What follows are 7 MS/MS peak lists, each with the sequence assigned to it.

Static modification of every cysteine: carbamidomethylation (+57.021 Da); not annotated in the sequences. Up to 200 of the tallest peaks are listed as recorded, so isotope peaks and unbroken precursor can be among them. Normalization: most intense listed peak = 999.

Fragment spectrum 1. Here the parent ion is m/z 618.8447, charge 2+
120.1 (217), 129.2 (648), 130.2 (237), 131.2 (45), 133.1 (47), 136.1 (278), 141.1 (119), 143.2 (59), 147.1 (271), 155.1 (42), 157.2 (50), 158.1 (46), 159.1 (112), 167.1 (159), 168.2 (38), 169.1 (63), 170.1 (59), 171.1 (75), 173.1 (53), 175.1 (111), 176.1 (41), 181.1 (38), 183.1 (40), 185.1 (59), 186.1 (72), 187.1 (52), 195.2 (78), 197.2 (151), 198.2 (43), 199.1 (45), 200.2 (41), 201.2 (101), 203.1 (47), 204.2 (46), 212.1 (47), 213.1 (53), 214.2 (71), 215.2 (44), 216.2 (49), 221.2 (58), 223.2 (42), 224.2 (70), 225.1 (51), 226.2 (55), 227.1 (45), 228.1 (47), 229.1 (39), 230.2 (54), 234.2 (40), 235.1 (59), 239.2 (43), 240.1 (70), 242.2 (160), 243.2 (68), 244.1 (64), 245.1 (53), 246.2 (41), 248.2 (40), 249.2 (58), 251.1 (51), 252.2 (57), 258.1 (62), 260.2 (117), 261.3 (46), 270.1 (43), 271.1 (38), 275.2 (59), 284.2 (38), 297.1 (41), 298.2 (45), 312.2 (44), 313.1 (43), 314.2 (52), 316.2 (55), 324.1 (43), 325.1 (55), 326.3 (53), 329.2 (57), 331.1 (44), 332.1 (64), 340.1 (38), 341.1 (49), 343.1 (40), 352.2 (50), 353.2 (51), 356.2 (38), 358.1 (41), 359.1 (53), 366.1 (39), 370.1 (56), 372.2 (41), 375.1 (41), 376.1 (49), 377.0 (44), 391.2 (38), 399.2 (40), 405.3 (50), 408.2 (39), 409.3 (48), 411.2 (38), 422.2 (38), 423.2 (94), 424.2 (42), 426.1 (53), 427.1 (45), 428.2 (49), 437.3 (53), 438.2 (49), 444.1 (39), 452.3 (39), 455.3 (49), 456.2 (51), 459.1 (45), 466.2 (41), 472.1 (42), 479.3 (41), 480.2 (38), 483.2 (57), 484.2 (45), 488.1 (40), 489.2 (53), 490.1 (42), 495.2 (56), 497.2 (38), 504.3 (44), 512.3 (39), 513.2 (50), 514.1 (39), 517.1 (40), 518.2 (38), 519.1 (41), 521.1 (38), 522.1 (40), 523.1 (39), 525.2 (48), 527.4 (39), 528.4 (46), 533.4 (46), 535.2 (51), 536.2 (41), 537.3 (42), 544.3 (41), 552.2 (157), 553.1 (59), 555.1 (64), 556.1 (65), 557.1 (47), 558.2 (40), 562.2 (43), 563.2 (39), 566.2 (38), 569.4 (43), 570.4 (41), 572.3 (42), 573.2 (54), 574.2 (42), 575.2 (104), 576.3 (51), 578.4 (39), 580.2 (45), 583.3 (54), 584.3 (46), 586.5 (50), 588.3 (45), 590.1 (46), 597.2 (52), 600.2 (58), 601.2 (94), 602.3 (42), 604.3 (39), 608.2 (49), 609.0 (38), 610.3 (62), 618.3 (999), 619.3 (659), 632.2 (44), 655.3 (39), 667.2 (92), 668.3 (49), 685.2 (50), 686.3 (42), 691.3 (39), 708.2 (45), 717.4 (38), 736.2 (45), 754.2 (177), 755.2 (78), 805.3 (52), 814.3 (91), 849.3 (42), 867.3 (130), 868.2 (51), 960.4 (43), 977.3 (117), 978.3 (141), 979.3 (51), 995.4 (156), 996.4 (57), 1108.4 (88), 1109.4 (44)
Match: KIQISN(+0.98)EYIK (0.99)
Monoisotopic mass: 1235.6762 Da
Annotation: 129.2 y1-18 | 136.1 Y immonium | 147.1 y1 | 214.2 a2 | 224.2 b2-18 | 242.2 b2 | 260.2 y2 | 352.2 b3-18 | 353.2 b3-17 | 370.1 b3 | 423.2 y3 | 466.2 b4-17 | 483.2 b4 | 552.2 y4 | 553.1 y4 M+1 | 667.2 y5 | 685.2 b6 | 754.2 y6 | 755.2 y6 M+1 | 814.3 b7 | 867.3 y7 | 868.2 y7 M+1 | 977.3 b8 | 995.4 y8 | 996.4 y8 M+1 | 1108.4 y9 | 1109.4 y9 M+1

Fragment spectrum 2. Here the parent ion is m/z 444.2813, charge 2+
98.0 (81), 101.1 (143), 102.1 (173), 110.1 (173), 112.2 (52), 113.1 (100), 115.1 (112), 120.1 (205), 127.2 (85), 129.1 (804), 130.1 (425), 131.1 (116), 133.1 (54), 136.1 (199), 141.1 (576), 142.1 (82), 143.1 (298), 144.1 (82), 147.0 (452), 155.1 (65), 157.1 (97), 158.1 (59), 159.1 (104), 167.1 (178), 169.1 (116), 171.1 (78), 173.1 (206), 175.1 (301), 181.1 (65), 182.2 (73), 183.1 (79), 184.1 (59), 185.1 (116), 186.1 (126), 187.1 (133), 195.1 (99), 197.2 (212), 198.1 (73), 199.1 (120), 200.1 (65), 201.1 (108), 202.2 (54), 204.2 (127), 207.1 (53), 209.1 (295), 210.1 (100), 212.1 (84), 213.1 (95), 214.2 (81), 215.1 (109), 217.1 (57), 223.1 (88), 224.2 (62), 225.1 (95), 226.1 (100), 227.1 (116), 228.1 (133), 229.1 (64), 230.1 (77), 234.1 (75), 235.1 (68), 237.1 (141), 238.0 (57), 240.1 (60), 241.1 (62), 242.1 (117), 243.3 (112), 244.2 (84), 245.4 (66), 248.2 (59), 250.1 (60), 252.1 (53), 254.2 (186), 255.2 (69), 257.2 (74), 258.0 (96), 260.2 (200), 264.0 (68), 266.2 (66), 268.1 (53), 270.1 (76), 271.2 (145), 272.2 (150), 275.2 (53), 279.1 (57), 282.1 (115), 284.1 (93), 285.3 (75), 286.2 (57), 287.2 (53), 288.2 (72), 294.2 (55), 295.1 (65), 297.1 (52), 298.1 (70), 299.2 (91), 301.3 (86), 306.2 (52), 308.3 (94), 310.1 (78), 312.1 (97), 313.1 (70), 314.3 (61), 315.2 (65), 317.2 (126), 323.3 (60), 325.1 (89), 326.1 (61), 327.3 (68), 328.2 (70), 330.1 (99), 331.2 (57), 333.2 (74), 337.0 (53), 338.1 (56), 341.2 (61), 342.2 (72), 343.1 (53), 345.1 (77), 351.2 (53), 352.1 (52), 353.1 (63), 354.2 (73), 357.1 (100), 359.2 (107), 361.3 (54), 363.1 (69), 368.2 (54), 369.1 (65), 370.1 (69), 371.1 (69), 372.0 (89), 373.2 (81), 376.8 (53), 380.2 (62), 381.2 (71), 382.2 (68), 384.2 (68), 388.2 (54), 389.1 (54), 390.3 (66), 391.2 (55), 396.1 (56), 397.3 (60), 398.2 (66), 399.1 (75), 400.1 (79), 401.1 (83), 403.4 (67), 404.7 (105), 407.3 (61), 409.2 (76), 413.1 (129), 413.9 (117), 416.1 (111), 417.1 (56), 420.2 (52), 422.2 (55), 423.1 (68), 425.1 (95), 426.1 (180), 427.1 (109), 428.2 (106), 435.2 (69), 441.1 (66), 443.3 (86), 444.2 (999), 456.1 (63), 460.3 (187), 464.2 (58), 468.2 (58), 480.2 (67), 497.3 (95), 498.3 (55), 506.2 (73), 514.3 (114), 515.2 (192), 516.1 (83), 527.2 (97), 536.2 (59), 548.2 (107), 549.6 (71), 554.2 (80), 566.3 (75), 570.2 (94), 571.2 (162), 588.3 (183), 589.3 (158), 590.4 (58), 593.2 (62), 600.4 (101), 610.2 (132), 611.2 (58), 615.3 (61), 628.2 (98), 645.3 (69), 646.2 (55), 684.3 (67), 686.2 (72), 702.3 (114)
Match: KGLN(+0.98)TILK (0.99)
Monoisotopic mass: 886.5488 Da
Annotation: 129.1 y1-18 | 147.0 y1 | 186.1 b2 | 260.2 y2 | 271.2 a3 | 282.1 b3-17 | 299.2 b3 | 373.2 y3 | 396.1 b4-18 | 515.2 b5 | 516.1 b5 M+1 | 628.2 b6 | 702.3 y6

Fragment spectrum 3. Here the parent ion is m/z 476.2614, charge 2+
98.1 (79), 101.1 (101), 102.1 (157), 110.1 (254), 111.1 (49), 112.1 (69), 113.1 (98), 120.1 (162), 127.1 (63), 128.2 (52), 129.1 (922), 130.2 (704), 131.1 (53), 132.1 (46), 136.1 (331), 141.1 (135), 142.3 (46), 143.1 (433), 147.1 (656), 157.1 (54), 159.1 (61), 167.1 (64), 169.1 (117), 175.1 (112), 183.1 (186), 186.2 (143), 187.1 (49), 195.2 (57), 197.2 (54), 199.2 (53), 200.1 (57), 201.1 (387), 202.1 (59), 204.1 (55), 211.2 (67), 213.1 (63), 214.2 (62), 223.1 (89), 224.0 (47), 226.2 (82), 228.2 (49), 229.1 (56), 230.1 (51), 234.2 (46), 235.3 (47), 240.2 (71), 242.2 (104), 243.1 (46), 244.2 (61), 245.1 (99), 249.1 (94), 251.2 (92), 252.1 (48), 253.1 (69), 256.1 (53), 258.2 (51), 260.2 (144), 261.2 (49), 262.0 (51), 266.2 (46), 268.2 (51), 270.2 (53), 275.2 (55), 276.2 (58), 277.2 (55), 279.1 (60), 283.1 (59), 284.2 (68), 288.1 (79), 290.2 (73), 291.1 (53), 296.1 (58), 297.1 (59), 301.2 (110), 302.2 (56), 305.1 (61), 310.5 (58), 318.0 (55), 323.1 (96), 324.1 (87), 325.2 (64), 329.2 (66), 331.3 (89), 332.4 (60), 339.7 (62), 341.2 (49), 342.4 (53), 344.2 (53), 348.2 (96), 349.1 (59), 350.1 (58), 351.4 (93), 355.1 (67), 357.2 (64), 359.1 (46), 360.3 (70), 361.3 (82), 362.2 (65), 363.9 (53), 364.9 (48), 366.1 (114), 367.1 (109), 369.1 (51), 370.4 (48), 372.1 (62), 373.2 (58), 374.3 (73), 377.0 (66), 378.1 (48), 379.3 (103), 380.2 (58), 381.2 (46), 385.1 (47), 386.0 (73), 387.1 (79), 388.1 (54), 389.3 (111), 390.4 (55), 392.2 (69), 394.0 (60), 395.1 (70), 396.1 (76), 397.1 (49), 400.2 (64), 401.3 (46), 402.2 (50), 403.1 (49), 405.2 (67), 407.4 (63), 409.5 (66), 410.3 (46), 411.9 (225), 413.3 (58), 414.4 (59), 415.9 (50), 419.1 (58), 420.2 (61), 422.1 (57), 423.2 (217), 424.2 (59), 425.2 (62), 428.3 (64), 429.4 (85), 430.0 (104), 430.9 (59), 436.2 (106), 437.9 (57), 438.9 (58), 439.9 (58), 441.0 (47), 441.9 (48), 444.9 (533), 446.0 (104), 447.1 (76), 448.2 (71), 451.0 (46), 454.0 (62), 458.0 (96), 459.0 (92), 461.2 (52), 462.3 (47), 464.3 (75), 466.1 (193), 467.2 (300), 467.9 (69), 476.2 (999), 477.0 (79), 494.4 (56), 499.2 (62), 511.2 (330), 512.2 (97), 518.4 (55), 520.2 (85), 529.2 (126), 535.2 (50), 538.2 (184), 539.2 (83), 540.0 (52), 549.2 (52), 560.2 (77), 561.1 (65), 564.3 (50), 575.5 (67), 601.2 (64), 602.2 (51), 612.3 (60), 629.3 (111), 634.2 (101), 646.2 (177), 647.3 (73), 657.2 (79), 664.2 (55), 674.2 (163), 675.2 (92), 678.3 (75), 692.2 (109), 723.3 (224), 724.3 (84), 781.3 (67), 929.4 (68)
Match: KN(+0.98)GEVYIK (0.98)
Monoisotopic mass: 950.5073 Da
Annotation: 101.1 a1 | 129.1 y1-18 | 136.1 Y immonium | 147.1 y1 | 226.2 b2-18 | 242.2 y2-18 | 244.2 b2 | 260.2 y2 | 283.1 b3-18 | 301.2 b3 | 423.2 y3 | 424.2 y3 M+1 | 430.0 b4 | 467.2 precursor-18(2+) | 511.2 b5-18 | 529.2 b5 | 674.2 b6-18 | 675.2 b6-18 M+1 | 692.2 b6

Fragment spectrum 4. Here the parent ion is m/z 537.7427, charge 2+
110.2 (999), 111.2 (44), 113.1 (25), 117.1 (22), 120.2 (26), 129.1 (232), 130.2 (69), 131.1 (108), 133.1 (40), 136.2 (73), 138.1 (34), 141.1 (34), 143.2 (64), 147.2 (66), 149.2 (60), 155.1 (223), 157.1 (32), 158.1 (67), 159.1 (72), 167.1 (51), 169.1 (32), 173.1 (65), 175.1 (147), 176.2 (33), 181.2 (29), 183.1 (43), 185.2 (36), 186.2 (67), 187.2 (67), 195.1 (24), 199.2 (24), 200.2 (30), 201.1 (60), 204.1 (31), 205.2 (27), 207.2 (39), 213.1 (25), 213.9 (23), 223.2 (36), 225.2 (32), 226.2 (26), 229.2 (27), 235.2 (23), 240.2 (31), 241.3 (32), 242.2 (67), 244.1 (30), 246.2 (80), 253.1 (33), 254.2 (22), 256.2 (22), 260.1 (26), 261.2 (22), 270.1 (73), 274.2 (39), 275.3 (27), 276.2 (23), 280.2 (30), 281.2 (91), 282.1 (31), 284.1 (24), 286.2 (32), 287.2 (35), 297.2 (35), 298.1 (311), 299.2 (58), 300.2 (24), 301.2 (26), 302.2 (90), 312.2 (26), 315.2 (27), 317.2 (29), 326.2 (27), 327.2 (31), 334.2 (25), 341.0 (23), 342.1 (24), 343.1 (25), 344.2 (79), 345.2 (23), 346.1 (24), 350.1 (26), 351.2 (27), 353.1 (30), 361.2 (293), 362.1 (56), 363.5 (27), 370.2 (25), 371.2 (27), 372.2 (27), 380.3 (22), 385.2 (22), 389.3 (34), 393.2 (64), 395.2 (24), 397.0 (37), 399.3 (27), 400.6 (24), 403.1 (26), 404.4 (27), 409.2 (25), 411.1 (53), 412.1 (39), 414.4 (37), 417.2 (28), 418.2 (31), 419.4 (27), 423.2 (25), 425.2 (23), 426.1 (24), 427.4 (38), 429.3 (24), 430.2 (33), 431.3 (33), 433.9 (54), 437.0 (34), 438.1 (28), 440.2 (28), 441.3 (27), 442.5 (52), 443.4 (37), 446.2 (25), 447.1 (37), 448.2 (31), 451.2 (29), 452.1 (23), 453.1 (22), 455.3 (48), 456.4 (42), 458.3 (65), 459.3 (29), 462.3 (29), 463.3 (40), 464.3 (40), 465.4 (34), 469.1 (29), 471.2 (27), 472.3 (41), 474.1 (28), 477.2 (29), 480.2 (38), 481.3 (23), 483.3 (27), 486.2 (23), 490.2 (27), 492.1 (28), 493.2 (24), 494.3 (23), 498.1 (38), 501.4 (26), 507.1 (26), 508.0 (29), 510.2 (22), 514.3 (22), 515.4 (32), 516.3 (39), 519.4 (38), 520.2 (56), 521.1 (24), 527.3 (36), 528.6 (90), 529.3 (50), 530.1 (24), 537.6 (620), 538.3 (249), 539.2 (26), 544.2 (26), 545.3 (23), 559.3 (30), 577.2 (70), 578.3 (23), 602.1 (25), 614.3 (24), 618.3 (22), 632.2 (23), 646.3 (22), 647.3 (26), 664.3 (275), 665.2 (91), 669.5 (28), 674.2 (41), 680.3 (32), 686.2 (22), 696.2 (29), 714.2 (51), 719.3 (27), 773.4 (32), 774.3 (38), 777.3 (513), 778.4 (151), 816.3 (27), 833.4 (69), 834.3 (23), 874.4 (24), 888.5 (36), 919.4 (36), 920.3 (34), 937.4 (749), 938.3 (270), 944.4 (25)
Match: HCISSEWR (0.99)
Monoisotopic mass: 1073.4713 Da
Annotation: 159.1 W immonium | 175.1 y1 | 270.1 a2 | 298.1 b2 | 361.2 y2 | 362.1 y2 M+1 | 411.1 b3 | 490.2 y3 | 498.1 b4 | 528.6 precursor-18(2+) | 577.2 y4 | 578.3 y4 M+1 | 664.3 y5 | 665.2 y5 M+1 | 714.2 b6 | 777.3 y6 | 778.4 y6 M+1 | 937.4 y7 | 938.3 y7 M+1

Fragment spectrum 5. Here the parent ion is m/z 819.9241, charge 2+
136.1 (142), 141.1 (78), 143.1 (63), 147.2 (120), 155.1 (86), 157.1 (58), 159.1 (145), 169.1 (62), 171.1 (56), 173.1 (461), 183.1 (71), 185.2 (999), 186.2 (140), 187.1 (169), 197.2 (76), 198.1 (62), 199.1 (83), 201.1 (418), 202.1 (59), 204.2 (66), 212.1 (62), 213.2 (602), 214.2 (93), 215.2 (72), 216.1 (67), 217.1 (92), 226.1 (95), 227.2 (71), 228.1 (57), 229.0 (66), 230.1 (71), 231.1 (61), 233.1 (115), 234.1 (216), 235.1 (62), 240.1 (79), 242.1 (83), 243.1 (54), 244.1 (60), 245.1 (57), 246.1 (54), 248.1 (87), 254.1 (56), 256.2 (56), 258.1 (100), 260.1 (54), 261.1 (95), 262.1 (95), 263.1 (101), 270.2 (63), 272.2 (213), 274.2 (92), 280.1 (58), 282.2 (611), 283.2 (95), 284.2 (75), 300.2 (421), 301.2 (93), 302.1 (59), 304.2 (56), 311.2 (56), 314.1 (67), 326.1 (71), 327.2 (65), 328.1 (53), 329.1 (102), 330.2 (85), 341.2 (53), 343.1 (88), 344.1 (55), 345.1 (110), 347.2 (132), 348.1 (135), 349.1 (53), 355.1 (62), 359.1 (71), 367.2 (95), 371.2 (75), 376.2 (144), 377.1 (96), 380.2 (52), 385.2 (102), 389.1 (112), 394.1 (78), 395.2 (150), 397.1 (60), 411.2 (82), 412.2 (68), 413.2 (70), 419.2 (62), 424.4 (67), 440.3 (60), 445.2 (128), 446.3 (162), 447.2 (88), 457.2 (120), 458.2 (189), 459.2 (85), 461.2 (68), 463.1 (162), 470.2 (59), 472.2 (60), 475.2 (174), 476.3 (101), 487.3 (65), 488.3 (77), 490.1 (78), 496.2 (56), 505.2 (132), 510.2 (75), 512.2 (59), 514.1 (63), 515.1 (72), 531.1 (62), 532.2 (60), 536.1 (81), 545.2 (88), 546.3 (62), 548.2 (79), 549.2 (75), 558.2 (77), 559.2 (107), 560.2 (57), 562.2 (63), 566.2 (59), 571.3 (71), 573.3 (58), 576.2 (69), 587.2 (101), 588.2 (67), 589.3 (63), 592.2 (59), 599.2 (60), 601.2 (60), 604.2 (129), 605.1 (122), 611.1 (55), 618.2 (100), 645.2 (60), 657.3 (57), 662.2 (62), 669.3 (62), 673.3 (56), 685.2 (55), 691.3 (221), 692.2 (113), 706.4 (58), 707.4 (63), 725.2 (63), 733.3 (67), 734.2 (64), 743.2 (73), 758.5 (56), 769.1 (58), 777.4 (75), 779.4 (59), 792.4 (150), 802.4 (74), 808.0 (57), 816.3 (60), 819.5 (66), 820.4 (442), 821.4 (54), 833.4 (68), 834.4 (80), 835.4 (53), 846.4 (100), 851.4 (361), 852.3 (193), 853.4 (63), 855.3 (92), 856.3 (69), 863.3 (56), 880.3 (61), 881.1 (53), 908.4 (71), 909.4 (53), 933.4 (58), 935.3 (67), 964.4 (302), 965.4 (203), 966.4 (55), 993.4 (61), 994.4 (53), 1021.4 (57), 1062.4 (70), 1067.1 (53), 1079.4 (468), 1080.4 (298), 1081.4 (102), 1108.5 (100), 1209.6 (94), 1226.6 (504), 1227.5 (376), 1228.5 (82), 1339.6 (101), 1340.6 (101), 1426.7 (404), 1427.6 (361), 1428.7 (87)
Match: IVSLFDLCSEQLSK (0.99)
Monoisotopic mass: 1637.8335 Da
Annotation: 147.2 y1 | 185.2 a2 | 213.2 b2 | 217.1 y2-17 | 234.1 y2 | 272.2 a3 | 282.2 b3-18 | 300.2 b3 | 347.2 y3 | 385.2 a4 | 395.2 b4-18 | 413.2 b4 | 457.2 y4-18 | 458.2 y4-17 | 475.2 y4 | 604.2 y5 | 657.3 b6-18 | 673.3 y6-18 | 691.3 y6 | 692.2 y6 M+1 | 833.4 y7-18 | 851.4 y7 | 852.3 y7 M+1 | 964.4 y8 | 965.4 y8 M+1 | 1062.4 y9-17 | 1079.4 y9 | 1080.4 y9 M+1 | 1209.6 y10-17 | 1226.6 y10 | 1227.5 y10 M+1 | 1339.6 y11 | 1340.6 y11 M+1 | 1426.7 y12 | 1427.6 y12 M+1

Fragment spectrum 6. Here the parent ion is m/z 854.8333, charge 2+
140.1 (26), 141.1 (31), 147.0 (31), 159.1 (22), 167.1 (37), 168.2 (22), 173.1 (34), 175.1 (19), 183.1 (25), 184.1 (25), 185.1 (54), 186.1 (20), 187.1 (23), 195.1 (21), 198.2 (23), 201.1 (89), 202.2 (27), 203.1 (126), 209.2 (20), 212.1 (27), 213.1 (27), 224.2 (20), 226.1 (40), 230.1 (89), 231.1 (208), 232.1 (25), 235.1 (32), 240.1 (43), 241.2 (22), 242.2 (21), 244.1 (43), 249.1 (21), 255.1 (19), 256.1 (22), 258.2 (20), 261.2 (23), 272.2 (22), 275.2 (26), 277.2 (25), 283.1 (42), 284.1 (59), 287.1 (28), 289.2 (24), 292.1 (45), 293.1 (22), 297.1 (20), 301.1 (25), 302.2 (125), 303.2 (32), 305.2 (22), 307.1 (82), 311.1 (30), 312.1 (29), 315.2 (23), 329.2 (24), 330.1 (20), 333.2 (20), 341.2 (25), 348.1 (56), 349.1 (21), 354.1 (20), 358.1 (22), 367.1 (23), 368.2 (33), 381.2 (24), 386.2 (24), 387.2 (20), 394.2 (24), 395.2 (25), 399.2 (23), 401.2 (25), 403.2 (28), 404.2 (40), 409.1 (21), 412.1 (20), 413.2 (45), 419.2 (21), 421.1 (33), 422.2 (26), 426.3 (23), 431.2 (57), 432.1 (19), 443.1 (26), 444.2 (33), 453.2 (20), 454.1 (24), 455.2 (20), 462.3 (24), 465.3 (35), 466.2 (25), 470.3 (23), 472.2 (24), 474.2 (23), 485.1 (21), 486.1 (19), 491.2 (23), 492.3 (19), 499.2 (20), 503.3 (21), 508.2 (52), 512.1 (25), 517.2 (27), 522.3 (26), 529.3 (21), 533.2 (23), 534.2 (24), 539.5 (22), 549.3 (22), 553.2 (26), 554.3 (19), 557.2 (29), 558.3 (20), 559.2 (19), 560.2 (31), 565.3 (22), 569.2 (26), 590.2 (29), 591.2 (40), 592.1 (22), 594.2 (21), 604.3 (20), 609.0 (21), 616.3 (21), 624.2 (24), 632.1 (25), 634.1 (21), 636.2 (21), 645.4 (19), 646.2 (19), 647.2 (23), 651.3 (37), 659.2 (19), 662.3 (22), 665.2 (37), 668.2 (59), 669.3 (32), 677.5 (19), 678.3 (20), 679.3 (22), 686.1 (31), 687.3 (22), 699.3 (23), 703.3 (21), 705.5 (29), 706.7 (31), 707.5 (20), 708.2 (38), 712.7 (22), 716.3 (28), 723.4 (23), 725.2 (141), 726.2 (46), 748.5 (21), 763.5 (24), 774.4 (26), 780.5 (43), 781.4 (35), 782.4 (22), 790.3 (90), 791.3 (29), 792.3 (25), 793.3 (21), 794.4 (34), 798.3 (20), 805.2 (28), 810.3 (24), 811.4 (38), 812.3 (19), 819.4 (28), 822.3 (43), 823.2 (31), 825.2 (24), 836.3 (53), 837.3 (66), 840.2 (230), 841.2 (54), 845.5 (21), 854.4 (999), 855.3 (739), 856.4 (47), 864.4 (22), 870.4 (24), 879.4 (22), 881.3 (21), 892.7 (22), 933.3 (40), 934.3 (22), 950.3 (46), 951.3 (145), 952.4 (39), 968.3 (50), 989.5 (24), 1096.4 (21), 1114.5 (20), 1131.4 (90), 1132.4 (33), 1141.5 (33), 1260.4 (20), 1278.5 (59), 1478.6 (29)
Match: TEAEFYQN(+0.98)GCSNCK (0.98)
Monoisotopic mass: 1707.6505 Da
Annotation: 147.0 y1 | 203.1 a2 | 231.1 b2 | 284.1 b3-18 | 302.2 b3 | 307.1 y2 | 404.2 y3-17 | 413.2 b4-18 | 421.1 y3 | 431.2 b4 | 432.1 b4 M+1 | 491.2 y4-17 | 508.2 y4 | 560.2 b5-18 | 668.2 y5 | 669.3 y5 M+1 | 725.2 y6 | 726.2 y6 M+1 | 840.2 y7 | 841.2 y7 M+1 | 968.3 y8 | 1131.4 y9 | 1132.4 y9 M+1 | 1278.5 y10 | 1478.6 y12

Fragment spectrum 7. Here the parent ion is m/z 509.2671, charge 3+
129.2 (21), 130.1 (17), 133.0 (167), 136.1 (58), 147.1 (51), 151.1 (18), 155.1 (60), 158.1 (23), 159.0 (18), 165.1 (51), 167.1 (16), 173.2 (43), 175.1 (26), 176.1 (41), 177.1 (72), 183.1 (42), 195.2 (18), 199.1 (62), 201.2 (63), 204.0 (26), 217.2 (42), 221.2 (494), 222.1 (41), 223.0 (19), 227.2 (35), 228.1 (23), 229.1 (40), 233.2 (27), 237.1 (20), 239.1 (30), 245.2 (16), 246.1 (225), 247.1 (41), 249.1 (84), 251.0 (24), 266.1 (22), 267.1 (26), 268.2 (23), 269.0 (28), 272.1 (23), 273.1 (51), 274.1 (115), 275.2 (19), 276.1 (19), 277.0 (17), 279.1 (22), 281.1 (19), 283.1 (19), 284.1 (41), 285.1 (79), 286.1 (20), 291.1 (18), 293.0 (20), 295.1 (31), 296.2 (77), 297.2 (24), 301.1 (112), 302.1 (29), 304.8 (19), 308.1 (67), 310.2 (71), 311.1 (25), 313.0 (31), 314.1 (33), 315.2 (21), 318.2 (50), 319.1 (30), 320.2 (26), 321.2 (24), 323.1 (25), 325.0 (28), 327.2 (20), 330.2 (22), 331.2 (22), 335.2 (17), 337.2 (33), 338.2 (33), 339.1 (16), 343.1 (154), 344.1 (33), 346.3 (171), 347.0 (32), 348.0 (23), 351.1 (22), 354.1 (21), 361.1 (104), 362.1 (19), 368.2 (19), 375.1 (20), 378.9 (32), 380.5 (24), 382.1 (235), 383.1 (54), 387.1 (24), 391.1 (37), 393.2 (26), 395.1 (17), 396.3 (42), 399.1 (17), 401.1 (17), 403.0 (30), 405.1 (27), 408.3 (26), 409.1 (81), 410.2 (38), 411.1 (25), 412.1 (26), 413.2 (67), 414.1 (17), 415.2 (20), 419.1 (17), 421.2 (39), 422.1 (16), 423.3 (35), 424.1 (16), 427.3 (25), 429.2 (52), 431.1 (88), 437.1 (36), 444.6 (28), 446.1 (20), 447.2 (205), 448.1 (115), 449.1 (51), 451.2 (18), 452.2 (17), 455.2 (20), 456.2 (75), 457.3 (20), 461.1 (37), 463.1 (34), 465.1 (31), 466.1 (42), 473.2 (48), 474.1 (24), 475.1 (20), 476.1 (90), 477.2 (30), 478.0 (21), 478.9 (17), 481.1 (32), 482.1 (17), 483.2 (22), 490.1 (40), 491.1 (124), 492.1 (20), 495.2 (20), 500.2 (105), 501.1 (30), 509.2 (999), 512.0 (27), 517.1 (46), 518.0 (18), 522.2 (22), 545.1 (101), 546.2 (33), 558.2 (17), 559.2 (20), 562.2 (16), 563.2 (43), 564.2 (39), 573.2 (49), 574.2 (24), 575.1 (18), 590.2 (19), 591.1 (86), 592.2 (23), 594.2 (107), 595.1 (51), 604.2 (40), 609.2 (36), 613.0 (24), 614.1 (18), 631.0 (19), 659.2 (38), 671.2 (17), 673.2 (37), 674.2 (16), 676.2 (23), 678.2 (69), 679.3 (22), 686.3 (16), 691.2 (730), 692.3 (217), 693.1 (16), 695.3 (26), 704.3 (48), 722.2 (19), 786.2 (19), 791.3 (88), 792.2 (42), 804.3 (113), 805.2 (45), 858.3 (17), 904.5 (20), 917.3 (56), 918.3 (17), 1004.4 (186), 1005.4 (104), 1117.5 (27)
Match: TFCLSLLPFHYK (0.99)
Monoisotopic mass: 1524.7799 Da
Annotation: 221.2 a2 | 249.1 b2 | 310.2 y2 | 346.3 y5(2+) | 409.1 b3 or b7-18(2+) | 447.2 y3 | 522.2 b4 | 591.1 b5-18 | 592.2 b5-18 M+1 | 594.2 y4 | 595.1 y4 M+1 | 609.2 b5 | 691.2 y5 | 692.3 y5 M+1 | 722.2 b6 | 804.3 y6 | 805.2 y6 M+1 | 1004.4 y8 | 1005.4 y8 M+1 | 1117.5 y9

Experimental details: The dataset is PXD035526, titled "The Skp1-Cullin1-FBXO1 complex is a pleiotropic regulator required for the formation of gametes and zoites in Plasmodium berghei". The analysed material came from Plasmodium berghei anka. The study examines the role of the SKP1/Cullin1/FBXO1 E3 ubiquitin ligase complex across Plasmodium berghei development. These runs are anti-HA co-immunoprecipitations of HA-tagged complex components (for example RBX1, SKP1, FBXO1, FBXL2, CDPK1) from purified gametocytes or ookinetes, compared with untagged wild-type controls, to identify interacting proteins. Formaldehyde-fixed parasites lysed in RIPA, anti-HA magnetic bead immunoprecipitation, on-bead urea reduction/alkylation and trypsin digestion, C18 desalting; nanoLC-ESI-MS/MS DDA on Q Exactive Plus or Orbitrap Fusion Lumos, 90 min C18 gradient. Fragment m/z values are accurate only to about 0.5.